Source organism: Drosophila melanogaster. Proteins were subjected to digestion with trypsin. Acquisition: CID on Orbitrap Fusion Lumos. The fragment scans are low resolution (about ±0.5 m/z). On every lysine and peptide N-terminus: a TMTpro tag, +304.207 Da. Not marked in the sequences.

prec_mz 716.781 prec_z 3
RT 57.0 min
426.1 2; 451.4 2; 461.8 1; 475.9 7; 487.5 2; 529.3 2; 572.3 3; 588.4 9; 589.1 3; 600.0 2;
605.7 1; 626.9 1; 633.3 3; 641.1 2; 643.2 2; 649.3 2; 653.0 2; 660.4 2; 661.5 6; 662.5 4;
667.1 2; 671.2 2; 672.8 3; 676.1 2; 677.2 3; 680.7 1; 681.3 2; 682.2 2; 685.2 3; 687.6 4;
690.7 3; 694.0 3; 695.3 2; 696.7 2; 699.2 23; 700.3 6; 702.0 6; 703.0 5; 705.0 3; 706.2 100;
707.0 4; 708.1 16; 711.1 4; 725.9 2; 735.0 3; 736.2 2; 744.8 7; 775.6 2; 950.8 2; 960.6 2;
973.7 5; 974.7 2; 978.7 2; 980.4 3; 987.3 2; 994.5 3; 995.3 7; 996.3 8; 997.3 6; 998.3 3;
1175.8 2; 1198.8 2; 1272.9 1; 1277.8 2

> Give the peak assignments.
| m/z | ion |
|---|---|
| 451.4 | y1+ +K |
| 661.5 | y3+ +PL |
| 775.6 | y4+ +N |
| 973.7 | y6+ +PT |
| 487.5 | y6++ |
| 1198.8 | y8+ +PQ |
| 649.3 | y9++ +V |
| 706.2 | y10++ +N |
| 950.8 | b3+ +KNV |
| 475.9 | b3++ |
| 588.4 | b5++ +PQ |
| 687.6 | b7++ +PT |
| 974.7 | y6+ M+1 |

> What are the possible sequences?
KNVPQPTNPLK, probability 98%

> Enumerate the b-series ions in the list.
b3, b5 and b7.

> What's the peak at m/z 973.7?
m/z 973.7 is assigned as y6+, that is, the last 6 residues (PTNPLK), charge 1+.